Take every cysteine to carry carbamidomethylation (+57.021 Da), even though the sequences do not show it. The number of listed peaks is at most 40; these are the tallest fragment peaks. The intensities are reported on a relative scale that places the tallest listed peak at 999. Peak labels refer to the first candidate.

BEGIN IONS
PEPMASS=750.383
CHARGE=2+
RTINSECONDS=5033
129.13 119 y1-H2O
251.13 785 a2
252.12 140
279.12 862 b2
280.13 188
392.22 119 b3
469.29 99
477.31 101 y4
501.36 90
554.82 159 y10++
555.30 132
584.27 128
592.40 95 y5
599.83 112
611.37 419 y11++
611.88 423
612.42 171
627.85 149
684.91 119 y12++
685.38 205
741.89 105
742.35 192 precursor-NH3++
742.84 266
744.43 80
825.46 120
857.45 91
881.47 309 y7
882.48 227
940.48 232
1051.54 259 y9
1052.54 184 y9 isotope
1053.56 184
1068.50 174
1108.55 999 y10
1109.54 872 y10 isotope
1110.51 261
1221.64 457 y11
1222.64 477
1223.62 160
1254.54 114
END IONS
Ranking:
* MFIGGLSW[Oxidation]DTTKK - 0.75

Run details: Sample origin: Homo sapiens. Protease for the digest: trypsin. The instrument was Orbitrap Fusion Lumos, and the fragmentation method was HCD. The fragment scans are low resolution (about ±0.5 m/z).